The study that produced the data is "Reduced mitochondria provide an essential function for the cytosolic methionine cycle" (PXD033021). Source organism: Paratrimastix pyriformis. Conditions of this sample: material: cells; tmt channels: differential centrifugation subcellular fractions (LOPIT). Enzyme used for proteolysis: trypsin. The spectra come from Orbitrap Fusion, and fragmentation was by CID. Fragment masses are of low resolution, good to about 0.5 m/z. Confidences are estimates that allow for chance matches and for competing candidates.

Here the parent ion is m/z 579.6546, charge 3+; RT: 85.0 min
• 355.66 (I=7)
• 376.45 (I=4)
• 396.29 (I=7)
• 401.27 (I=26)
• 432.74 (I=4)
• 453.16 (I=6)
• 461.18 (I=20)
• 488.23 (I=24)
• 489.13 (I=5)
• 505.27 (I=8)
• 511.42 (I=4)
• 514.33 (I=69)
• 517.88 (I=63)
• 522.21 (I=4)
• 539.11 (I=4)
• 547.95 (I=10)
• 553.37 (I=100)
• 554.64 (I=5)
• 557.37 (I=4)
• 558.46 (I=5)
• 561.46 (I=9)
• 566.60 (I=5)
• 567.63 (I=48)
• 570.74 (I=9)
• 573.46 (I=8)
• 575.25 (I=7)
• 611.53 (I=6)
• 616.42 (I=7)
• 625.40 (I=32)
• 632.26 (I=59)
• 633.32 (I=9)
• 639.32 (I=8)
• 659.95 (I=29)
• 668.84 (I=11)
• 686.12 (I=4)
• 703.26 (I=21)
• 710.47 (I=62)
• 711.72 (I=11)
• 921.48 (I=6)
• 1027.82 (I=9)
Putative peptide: [+229.1629]-LPAAGAPGGLAGSSPER, almost certain, 99%
Calculated monoisotopic mass: 1735.9420 Da
Backbone bonds with an ion: 10 of 16
Organism: Paratrimastix pyriformis
Order not fixed by the main ion series: L1-A3, A4-G5, P7-G8, P15-R17
Peak annotations: 401.27 y(3), 488.23 y(4), 575.25 y(5), 632.26 y(6), 703.26 y(7), 514.33 y(11)(2+), 511.42 b(3), 639.32 b(5), 710.47 b(6), 432.74 b(8)(2+), 921.48 b(9), 461.18 b(9)(2+), 517.88 b(10)(2+), 553.37 b(11)(2+), 625.40 b(13)(2+), 668.84 b(14)(2+), 557.37 y(5)-H2O, 505.27 y(11)-H2O(2+), 616.42 b(13)-H2O(2+), 659.95 b(14)-H2O(2+), 489.13 y(4)+i, 633.32 y(6)+i